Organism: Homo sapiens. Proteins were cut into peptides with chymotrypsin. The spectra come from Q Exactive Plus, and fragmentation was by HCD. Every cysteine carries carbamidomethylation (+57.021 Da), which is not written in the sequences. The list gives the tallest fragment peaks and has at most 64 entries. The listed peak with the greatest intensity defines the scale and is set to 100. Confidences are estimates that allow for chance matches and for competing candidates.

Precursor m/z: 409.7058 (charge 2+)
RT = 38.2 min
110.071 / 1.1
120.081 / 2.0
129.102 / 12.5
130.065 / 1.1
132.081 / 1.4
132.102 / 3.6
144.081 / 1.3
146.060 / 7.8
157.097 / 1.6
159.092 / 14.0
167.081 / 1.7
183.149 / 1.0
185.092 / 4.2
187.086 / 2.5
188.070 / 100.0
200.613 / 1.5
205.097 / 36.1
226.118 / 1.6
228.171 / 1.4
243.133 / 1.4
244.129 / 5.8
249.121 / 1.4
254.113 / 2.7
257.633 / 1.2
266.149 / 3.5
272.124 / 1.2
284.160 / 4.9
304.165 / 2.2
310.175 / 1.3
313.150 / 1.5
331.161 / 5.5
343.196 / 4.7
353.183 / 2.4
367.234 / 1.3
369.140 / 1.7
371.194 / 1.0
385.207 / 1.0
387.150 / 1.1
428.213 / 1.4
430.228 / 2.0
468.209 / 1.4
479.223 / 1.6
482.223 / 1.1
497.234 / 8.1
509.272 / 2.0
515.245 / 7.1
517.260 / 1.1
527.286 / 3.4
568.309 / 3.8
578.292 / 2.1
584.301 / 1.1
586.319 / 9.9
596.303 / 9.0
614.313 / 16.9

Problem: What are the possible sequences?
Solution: KDSPSVW
Reliability: almost certain

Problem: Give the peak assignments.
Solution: W immonium at 159.092, y1-H2O at 187.086, y1 at 205.097, b2-H2O at 226.118, b2 at 244.129, b5-H2O^2 at 249.121, internal SPS-H2O at 254.113, internal PSV-H2O at 266.149, internal SPS at 272.124, internal PSV at 284.160, y2 at 304.165, b3-H2O at 313.150, b3 at 331.161, internal SPSV at 371.194, internal DSPS at 387.150, b4 at 428.213, b5-H2O at 497.234, b5 at 515.245, a6 at 586.319, b6-H2O at 596.303, b6 at 614.313

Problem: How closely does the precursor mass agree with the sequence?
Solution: Taking 409.7058 as the calculated m/z, the error equals 0.0 ppm.

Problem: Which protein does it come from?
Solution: Profilin-1 (PFN1, P07737), residues 26 to 32.

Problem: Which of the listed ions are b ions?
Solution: b2, b3, b4, b5 and b6.

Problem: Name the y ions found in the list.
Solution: y1 and y2.